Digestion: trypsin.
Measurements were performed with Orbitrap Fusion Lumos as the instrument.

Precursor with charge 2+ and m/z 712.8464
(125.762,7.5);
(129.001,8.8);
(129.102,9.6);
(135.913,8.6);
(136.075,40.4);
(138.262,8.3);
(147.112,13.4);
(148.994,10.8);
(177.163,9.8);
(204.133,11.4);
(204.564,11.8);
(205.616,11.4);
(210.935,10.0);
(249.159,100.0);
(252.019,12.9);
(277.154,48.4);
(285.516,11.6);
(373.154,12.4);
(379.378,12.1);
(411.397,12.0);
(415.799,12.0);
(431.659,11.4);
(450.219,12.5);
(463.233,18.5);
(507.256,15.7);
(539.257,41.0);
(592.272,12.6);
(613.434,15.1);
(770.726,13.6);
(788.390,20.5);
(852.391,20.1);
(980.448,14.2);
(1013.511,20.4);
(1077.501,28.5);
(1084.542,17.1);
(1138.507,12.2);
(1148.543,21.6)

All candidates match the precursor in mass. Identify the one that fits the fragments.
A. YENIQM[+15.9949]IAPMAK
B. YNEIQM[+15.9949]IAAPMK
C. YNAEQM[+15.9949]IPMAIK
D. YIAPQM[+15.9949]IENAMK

The answer is YIAPQM[+15.9949]IENAMK, option D. Compare the matched b and y ions: 1 for A, 1 for B, 1 for C and 9 for D.

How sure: 0.99
Fragment annotation: 129.10 [y(1)-H2O] | 136.08 [imm. Y] | 147.11 [y(1)] | 249.16 [a(2)] | 277.15 [b(2)] | 373.15 [int(PQM[+15.9949])] | 463.23 [y(4)] | 507.26 [y(9)-CH4SO++] | 539.26 [y(9)++] | 592.27 [y(5)] | 788.39 [y(7)-CH4SO] | 852.39 [y(7)] | 980.45 [y(8)] | 1013.51 [y(9)-CH4SO] | 1077.50 [y(9)] | 1084.54 [y(10)-CH4SO] | 1148.54 [y(10)]